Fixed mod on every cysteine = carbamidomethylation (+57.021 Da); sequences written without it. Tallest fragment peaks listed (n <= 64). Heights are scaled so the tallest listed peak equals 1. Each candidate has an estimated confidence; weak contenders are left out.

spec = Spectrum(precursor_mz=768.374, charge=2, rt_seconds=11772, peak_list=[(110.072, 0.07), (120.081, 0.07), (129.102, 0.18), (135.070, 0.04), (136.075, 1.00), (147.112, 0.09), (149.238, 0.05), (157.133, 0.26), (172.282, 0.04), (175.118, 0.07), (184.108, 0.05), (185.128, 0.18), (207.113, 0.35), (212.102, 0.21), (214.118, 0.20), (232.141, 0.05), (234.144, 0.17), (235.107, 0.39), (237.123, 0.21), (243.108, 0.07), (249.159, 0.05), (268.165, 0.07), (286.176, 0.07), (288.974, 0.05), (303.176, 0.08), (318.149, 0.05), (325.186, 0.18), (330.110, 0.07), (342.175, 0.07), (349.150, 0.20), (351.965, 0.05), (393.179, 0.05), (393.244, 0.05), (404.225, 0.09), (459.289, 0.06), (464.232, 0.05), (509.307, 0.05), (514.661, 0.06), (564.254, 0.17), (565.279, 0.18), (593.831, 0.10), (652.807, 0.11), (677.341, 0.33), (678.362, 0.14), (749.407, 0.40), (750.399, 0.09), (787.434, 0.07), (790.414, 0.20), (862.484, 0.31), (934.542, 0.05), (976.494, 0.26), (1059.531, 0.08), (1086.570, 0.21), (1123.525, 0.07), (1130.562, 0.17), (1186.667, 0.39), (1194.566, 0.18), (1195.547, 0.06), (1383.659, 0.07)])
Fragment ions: y(1) +R at 175.12; y(3) +GA at 303.18; y(4) +T at 404.23; y(5) +C at 564.25; y(6) +L at 677.34; y(7) +L at 790.41; y(8) +W at 976.49; y(9) +M[Oxidation] at 1123.53; y(10) +A at 1194.57; b(2) +VN at 214.12; b(3) +Q at 342.18; y(9)-CH4SO at 1059.53; y(11)-H2O²⁺ at 652.81
Candidate: VNQAM[Oxidation]WLLCTGAR (high)
Calculated mass: 1534.7385 Da
Explained intensity: 22%
Cleavages seen: 10 of 12
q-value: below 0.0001
Precursor neutral mass: 1534.733 Da

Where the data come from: Organism(s): Trichoplax sp. H2. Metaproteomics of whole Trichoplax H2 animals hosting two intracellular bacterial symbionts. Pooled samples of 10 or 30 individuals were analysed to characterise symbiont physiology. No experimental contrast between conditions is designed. Conditions of this sample: material: whole animals. The digest was prepared with trypsin. Instrument and fragmentation method: Q Exactive, HCD.